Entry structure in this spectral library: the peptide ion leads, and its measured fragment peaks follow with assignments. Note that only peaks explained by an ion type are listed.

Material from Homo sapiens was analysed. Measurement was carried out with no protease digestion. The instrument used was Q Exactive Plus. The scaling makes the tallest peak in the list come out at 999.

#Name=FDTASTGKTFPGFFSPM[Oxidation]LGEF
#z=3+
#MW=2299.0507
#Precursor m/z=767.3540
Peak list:
{120.079, 999} Imm-F
{166.086, 768} y1
{235.106, 337} a2
{245.093, 747} b2-H2O
{263.102, 622} b2
{277.116, 740} y2-H2O
{295.126, 227} y2
{300.156, 267} int. LGE
{302.148, 168} int. FPG
{334.136, 259} y3-H2O
{346.140, 468} b3-H2O
{358.179, 311} int. PM[Oxidation]L
{364.148, 405} b3
{415.202, 265} int. PM[Oxidation]LG
{417.175, 217} b4-H2O
{435.192, 161} b4
{447.224, 154} y4-H2O
{449.218, 205} int. FPGF
{544.242, 489} int. PM[Oxidation]LGE
{709.324, 561} y6
{778.342, 168} y7-H2O
{796.344, 175} y7
{796.366, 356} b15^2+
{808.391, 128} b8
{891.408, 126} b9-H2O
{909.405, 280} b17-H2O^2+
{909.435, 440} b9
{918.434, 245} b17^2+
{974.957, 135} b18^2+
{994.460, 191} b19-H2O^2+
{1003.469, 217} b19^2+
{1038.482, 126} b10-H2O
{1056.493, 681} b10
{1068.472, 133} y20-NH3^2+
{1147.536, 136} y10
{1210.587, 363} b12
{1244.563, 272} y11
{1329.647, 274} a13
{1339.633, 224} b13-H2O
{1357.620, 210} b13
{1486.720, 121} b14-H2O
{1504.683, 234} b14
{1573.731, 370} b15-H2O
{1591.730, 587} b15
{1670.776, 154} b16-H2O
{1835.817, 475} b17
{1865.876, 147} y17
{2134.980, 270} b20
//
Chance of being right: 0.98